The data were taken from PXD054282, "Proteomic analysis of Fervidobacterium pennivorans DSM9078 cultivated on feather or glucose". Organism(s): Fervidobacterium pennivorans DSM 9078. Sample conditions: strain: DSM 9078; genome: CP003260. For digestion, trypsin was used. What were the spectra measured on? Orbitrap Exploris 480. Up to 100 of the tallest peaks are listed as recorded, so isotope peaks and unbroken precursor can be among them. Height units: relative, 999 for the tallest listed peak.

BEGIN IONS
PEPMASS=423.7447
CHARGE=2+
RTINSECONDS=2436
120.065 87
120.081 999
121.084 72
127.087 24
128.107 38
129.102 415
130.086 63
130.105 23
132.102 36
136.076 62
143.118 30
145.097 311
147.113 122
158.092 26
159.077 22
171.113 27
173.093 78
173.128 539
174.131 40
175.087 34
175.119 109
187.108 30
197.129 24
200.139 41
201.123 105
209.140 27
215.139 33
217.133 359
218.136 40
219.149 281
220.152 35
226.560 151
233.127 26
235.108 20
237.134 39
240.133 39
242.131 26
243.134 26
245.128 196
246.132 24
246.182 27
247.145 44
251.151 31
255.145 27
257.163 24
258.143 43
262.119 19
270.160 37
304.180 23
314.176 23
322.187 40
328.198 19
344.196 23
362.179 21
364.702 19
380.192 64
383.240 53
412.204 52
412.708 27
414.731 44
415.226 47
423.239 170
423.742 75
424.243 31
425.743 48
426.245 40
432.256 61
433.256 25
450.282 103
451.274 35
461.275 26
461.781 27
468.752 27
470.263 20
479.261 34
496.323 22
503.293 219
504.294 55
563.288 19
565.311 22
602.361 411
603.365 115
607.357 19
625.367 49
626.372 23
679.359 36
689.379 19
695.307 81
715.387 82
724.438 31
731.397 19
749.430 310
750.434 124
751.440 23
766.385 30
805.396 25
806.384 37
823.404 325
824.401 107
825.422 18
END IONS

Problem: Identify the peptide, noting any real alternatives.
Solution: PFVASGIR (prob. 0.99)

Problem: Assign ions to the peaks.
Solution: 120.081 = imm. F | 602.361 = y_6 | 217.133 = a_2 | 749.430 = y_7 | 503.293 = y_5 | 245.128 = b_2 | 750.434 = y_7+i | 603.365 = y_6+i | 175.119 = y_1 | 423.742 = precursor²⁺ | 121.084 = imm. F+i | 432.256 = y_4 | 504.294 = y_5+i | 258.143 = int VAS | 218.136 = a_2+i | 240.133 = int VAS-H2O | 424.243 = precursor²⁺+i | 158.092 = y_1-NH3 | 433.256 = y_4+i | 246.132 = b_2+i | 751.440 = y_7+2i | 344.196 = b_3 | 328.198 = y_3-NH3

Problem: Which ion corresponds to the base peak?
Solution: Peak m/z 120.081 -> imm. F: the immonium ion of phenylalanine.

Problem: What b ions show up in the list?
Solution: b2 and b3.

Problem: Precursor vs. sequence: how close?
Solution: Calculation gives m/z 423.7452, hence an error of -1.3 ppm.

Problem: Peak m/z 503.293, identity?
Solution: It is y_5 at m/z 503.293: the last 5 residues (ASGIR), charge 1+.